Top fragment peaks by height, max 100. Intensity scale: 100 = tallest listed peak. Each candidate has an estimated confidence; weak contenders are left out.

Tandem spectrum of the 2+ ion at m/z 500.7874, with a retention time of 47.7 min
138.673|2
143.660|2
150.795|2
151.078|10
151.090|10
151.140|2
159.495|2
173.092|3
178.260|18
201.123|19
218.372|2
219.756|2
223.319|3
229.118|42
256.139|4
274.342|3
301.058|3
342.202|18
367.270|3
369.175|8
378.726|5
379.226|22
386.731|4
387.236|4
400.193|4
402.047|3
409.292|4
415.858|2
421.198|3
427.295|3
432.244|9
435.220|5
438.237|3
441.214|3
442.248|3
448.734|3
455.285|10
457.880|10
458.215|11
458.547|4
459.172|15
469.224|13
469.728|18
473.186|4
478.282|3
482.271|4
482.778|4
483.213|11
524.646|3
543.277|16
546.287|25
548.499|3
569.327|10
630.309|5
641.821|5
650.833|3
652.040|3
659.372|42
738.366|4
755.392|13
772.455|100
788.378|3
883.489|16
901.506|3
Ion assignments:
772.455: y7
659.372: y6
229.118: b2
546.287: y5
201.123: a2
342.202: b3
883.489: b8
755.392: b7
455.285: b4
569.327: b5
432.244: y4
738.366: b7-NH3
386.731: y7 2+
442.248: b8 2+
901.506: y8
Peptide matches:
1) VEILNGEKV: 99%
Mods: none; Elemental formula: C44H77N11O15; Theoretical neutral mass: 999.5601 Da; Intensity explained: 53%; Species: Homo sapiens; Observed mass: 999.560 Da

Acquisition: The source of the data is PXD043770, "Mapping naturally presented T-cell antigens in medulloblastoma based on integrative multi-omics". Organism(s): Homo sapiens. Sample details: material: brain tumor tissue; clinical group: medulloblastoma; extract: HLA class I immunoprecipitation (W6/32). Enzyme: none (no digestion step). Instrument: Orbitrap Fusion Lumos (fragmentation by CID).